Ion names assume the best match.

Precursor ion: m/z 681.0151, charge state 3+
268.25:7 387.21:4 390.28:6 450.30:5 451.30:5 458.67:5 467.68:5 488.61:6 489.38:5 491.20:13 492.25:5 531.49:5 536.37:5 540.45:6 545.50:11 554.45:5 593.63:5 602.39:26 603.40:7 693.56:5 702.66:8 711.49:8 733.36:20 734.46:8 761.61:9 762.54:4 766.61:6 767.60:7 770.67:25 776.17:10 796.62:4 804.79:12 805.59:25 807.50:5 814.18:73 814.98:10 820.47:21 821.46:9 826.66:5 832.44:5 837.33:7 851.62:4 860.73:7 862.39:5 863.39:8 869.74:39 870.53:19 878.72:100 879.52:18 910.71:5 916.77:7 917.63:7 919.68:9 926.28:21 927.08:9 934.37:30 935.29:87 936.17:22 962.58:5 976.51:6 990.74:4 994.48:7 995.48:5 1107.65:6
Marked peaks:
y3 390.28
y4 491.20
y6 733.36
y7 820.47
y8 934.37
y13++ 770.67
y14++ 814.18
y15++ 878.72
y16++ 935.29
b9 994.48
b10 1107.65
b10++ 554.45
b13++ 711.49
b14++ 776.17
b16++ 919.68
b7-H2O 832.44
b10-H2O++ 545.50
b11-H2O++ or y5-H2O 602.39
y15-H2O++ or y15-NH3++ 869.74
y4 iso1 492.25
y6 iso1 734.46
y7 iso1 821.46
b9 iso1 995.48
ID: ATIESYK[Carbamidomethyl]GSINSLETWGK
Estimated confidence: 70%
Runners-up: none of these [30%]

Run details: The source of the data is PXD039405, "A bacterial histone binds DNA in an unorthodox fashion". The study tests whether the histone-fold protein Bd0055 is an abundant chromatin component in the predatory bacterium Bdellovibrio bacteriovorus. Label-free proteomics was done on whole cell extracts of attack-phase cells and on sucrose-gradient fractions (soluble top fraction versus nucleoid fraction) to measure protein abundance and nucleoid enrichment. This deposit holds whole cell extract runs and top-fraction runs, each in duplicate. Proteolytic enzyme: trypsin. Precursor fragmentation: CID. MS2 resolution: low (0.5 m/z tolerance).